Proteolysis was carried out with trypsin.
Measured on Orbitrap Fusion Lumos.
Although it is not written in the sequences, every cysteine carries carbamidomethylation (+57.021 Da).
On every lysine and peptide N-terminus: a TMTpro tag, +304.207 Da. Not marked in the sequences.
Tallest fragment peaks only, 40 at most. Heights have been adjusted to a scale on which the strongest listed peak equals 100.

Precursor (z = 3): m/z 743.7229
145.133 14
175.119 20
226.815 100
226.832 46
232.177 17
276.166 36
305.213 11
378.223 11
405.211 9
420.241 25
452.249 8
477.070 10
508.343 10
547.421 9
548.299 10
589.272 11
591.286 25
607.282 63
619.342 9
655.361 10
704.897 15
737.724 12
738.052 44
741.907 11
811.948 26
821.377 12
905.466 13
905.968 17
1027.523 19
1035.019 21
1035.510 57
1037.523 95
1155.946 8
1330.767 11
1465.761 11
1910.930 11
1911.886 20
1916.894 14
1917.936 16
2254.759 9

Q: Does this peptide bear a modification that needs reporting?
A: Yes. Modification(s): oxidation on W10.

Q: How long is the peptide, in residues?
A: It contains 13 residues.

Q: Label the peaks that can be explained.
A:
m/z 175.119: y1
m/z 276.166: y2
m/z 405.211: y3
m/z 607.282: y4
m/z 821.377: y6
m/z 905.466: y12++
m/z 420.241: b1
m/z 548.299: b2
m/z 619.342: b3
m/z 655.361: b6++
m/z 704.897: b7++
m/z 811.948: b9++
m/z 589.272: y4-H2O
m/z 737.724: precursor-H2O+++
m/z 738.052: precursor-NH3+++
m/z 305.213: tag ion
m/z 905.968: y12++ isotope

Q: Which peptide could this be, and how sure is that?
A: DQAEKEVVDW(+15.99)ETR - good, 90%

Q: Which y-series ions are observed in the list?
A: y1, y2, y3, y4, y6 and y12.

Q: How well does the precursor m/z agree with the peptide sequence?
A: The calculated m/z equals 743.7263; accordingly, the error equals -4.5 ppm.